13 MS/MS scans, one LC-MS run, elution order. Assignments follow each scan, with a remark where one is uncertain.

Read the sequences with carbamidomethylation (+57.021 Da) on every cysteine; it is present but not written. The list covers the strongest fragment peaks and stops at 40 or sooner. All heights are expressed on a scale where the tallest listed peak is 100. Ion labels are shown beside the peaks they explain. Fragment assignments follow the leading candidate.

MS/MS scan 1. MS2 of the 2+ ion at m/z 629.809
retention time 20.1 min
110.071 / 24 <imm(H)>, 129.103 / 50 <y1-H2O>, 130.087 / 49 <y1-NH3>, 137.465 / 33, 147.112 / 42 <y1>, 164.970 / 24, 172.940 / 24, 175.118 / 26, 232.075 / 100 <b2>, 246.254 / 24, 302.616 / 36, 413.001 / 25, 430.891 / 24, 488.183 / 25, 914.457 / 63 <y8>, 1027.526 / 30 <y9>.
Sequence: ACLSLHDESVK
Confidence in the match: 0.90
Modifications: only the fixed ones | Backbone bonds with an ion: 3 of 10 | Measured neutral mass: 1257.603 Da

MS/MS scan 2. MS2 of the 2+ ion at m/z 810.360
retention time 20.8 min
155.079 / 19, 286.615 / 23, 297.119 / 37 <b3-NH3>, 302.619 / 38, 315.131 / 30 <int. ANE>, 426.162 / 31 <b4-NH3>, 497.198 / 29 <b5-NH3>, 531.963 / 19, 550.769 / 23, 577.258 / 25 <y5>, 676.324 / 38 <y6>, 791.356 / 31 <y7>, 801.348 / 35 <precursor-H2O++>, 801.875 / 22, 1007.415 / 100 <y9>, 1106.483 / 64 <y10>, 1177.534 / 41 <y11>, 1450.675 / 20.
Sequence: QANEAVTDDVGESER
Confidence in the match: 0.90
Modifications: none | Backbone bonds with an ion: 6 of 14 | Measured neutral mass: 1618.705 Da

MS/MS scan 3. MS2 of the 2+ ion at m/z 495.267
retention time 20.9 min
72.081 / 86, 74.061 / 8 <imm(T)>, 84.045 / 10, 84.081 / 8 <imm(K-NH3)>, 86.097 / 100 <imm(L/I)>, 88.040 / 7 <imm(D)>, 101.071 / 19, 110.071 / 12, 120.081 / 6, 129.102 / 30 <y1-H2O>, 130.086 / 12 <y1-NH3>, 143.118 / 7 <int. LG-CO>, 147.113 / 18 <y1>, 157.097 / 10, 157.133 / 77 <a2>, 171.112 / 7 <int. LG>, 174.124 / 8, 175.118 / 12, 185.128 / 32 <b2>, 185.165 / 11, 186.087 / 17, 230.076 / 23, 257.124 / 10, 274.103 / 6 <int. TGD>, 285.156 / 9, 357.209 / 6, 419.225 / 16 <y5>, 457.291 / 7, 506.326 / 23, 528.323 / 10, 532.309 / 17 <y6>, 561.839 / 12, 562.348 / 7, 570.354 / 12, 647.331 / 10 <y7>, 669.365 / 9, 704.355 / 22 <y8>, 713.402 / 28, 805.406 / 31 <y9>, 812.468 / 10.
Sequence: ALTGDLGGSAK
Confidence in the match: 0.99
Modifications: none | Backbone bonds with an ion: 6 of 10 | Measured neutral mass: 988.519 Da
Probable co-eluting peptide: VGQAVDVVGQAGRPK/3 at m/z 494.28, with b2 at 157.097, b3 at 285.156, y4 at 457.291, y5 at 528.323, y7 at 713.402, y8 at 812.468

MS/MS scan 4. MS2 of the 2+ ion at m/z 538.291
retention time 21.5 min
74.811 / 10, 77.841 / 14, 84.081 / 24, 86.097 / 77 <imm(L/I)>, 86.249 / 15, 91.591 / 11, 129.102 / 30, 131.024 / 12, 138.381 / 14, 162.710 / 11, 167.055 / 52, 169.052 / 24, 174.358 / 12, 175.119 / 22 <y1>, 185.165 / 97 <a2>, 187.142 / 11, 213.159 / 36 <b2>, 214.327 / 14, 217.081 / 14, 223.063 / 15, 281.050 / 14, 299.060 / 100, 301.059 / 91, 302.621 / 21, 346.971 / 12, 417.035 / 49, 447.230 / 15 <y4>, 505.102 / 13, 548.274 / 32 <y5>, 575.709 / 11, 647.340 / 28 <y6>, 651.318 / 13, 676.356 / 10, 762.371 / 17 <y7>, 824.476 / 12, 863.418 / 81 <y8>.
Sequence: LVTDVTNASR
Confidence in the match: 0.99
Modifications: none | Backbone bonds with an ion: 6 of 9 | Measured neutral mass: 1074.567 Da

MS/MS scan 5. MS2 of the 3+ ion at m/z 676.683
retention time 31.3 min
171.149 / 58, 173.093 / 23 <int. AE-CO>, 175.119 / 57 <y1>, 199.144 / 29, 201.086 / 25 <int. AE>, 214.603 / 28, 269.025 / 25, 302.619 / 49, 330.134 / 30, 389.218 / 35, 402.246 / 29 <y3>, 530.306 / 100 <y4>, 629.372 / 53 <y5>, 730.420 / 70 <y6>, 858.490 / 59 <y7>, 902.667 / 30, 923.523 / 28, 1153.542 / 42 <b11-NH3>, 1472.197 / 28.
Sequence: LKAEAEEAAEQQTVQLNR
Confidence in the match: 0.90
Modifications: none | Backbone bonds with an ion: 6 of 17 | Measured neutral mass: 2027.027 Da

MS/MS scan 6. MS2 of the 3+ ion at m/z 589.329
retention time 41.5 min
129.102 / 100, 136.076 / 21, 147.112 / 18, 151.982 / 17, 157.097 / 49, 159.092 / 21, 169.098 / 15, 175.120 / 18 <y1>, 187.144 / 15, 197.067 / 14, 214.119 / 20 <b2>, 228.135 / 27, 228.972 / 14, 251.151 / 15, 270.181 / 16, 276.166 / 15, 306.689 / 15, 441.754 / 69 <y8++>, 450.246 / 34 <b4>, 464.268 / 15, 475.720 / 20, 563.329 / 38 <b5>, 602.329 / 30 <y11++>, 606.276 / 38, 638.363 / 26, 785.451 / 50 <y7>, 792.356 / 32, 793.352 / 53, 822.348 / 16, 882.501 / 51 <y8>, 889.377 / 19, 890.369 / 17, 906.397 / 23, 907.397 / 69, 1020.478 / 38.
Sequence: VNVHIPSHPPVLDSVR
Confidence in the match: 0.90
Modifications: none | Backbone bonds with an ion: 6 of 15 | Measured neutral mass: 1764.965 Da

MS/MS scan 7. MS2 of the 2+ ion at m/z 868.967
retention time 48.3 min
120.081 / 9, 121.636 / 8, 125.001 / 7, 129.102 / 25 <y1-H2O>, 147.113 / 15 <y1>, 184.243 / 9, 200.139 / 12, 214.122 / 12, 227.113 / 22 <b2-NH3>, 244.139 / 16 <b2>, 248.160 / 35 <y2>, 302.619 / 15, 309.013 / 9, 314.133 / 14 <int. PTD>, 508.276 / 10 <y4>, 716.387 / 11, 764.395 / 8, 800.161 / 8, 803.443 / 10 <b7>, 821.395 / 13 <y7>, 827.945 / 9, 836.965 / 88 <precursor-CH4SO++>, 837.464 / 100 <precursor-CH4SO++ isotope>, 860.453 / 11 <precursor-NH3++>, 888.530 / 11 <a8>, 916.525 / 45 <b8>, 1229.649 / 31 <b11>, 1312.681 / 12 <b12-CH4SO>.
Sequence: SRPVYISLPTDM(ox)ITK
Confidence in the match: 0.90
Modifications: oxidation on M12 | Backbone bonds with an ion: 6 of 14 | Measured neutral mass: 1735.919 Da

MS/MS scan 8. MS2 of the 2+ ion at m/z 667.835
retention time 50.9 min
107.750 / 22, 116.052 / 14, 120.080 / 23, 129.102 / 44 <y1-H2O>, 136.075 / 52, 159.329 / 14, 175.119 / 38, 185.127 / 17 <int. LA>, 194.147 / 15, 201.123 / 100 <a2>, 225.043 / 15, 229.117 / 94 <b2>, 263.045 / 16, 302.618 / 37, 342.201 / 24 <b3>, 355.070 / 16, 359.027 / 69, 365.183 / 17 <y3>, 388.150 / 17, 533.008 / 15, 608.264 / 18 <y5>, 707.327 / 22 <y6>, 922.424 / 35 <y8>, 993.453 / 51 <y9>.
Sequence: DILASQVQDMSK
Confidence in the match: 0.99
Modifications: none | Backbone bonds with an ion: 6 of 11 | Measured neutral mass: 1333.655 Da

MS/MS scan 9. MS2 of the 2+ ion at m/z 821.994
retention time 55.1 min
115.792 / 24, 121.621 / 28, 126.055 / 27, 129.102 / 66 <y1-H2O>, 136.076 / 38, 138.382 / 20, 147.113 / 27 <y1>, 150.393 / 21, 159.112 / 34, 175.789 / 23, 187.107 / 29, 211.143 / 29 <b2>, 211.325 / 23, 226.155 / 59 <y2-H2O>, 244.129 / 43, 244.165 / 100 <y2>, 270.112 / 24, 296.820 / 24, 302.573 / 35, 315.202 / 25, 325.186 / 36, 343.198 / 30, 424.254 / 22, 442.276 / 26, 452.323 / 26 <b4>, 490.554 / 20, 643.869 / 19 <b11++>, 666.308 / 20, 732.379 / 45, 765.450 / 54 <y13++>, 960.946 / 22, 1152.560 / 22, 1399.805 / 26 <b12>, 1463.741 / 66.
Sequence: IPKLETLDFTKLPK
Confidence in the match: 0.90
Modifications: none | Backbone bonds with an ion: 6 of 13 | Measured neutral mass: 1641.973 Da

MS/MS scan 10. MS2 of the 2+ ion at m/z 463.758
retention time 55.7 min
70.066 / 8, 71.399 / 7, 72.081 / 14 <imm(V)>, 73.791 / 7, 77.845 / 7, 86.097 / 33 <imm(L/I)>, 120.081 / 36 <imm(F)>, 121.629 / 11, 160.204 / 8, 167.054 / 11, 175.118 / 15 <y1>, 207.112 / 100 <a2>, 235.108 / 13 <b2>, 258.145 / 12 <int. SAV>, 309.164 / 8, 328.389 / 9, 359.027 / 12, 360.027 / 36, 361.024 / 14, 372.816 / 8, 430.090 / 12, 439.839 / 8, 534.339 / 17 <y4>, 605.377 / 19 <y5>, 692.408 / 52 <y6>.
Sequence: SFSAVLFR
Confidence in the match: 0.99
Modifications: none | Backbone bonds with an ion: 4 of 7 | Measured neutral mass: 925.501 Da

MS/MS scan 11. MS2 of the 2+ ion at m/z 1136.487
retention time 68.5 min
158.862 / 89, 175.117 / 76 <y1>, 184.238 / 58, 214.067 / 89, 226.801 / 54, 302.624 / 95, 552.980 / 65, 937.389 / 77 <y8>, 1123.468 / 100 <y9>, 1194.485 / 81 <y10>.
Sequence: IDTDSGFNDLAWTESEDNSR
Confidence in the match: 0.60
Alternatives: something unlisted, 0.40
Measured neutral mass: 2270.959 Da

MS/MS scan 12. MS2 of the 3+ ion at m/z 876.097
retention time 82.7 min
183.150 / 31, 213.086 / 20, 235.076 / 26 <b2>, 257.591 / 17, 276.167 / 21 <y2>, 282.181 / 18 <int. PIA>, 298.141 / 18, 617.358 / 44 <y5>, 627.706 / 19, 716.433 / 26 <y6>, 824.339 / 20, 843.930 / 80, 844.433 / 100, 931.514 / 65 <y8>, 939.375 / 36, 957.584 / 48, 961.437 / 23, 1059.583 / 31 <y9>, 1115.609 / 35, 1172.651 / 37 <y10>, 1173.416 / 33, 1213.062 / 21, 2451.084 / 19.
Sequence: SM(ox)PGDYYEVDPIALQSQVDILTR
Confidence in the match: 0.90
Modifications: oxidation on M2 | Backbone bonds with an ion: 7 of 22 | Measured neutral mass: 2625.269 Da

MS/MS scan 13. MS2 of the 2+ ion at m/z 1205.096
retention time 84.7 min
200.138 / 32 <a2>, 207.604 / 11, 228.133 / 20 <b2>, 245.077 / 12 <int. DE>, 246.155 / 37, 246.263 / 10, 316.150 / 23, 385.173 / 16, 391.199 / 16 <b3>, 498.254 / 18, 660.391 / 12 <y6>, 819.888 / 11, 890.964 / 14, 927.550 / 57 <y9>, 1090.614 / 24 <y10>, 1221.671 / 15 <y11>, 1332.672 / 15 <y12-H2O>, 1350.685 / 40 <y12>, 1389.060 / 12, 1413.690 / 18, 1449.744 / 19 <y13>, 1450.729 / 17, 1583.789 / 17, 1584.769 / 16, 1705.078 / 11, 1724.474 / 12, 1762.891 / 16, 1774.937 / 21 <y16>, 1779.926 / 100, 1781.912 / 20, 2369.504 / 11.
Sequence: NLYDEPDLVEMYPGIIVEATK
Confidence in the match: 0.90
Modifications: none | Backbone bonds with an ion: 9 of 20 | Measured neutral mass: 2408.177 Da

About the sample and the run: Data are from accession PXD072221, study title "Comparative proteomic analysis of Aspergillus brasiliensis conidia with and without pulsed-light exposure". The sample was obtained from Aspergillus brasiliensis CBS 101740. Shotgun proteomics compared Aspergillus brasiliensis conidia exposed to a high-fluence pulsed-light treatment (xenon lamp) with untreated conidia, to assess molecular alterations such as oxidative damage. Four biological replicates per condition, label-free. Proteins briefly migrated in SDS-PAGE, excised as a single band, cysteines alkylated, trypsin digested; label-free LC-MS/MS on a Q Exactive HF. Recorded for this sample: strain: CBS 101740; material: conidia; treatment: untreated control; dose: 0 J/cm2. The proteins underwent trypsin digestion. Which instrument? Q Exactive HF.